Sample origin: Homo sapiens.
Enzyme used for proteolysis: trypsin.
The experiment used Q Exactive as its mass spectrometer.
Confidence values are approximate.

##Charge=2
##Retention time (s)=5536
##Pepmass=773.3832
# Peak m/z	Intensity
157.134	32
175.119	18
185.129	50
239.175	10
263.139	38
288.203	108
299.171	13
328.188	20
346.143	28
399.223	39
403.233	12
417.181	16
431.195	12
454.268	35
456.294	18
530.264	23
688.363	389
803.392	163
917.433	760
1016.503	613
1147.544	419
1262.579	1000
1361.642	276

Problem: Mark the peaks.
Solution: y1 (175.119); y2 (288.203); y3 (403.233); y6 (688.363); y7 (803.392); y8 (917.433); y9 (1016.503); y10 (1147.544); y11 (1262.579); y12 (1361.642); b2 (185.129); b4 (399.223); b5 (530.264); a2 (157.134); internal LVD (328.188); internal VDM (346.143)

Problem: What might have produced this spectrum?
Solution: ALVDMVNDGVEDLR, 0.99

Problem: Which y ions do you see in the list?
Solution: y1, y2, y3, y6, y7, y8, y9, y10, y11 and y12.

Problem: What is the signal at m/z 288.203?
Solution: m/z 288.203: y2, the last 2 residues (LR), charge 1+.

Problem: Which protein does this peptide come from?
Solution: Glutathione S-transferase P (GSTP1, P09211), residues 88 to 101.